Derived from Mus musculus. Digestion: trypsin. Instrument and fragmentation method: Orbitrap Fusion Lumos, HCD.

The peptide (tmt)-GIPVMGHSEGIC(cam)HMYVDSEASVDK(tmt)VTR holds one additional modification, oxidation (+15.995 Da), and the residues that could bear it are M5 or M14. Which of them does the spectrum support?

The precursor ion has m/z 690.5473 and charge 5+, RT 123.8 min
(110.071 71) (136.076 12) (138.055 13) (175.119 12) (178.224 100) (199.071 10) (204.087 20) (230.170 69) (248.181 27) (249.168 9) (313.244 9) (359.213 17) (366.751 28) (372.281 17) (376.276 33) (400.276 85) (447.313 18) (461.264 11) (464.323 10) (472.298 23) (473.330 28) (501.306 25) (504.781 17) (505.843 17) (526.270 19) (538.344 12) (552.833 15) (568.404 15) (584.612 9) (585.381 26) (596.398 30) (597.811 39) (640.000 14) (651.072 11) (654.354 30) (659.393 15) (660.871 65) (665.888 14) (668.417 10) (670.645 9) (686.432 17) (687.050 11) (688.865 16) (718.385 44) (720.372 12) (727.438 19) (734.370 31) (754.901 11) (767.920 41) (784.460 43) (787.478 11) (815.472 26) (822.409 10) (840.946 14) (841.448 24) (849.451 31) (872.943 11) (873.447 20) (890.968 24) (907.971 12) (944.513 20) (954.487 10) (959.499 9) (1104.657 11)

The modification is placed on M14, which gives (tmt)-GIPVMGHSEGIC(cam)HM(ox)YVDSEASVDK(tmt)VTR. Take b10(2+) at 597.811, b12(2+) at 734.370 and b6 at 784.460: this evidence fits M14 and not M5.

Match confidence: 0.99
Fragment matches: 175.12 y1, 366.75 y4(2+), 1104.66 y8, 552.83 y8(2+), 660.87 y10(2+), 718.39 y11(2+), 767.92 y12(2+), 849.45 y13(2+), 400.28 b2, 596.40 b4, 727.44 b5, 784.46 b6, 461.26 b7(2+), 504.78 b8(2+), 597.81 b10(2+), 654.35 b11(2+), 734.37 b12(2+), 584.61 b14(3+), 372.28 a2, 568.40 a4, 659.39 int SVDK(tmt), 110.07 immonium H, 136.08 immonium Y, 230.17 cleaved tag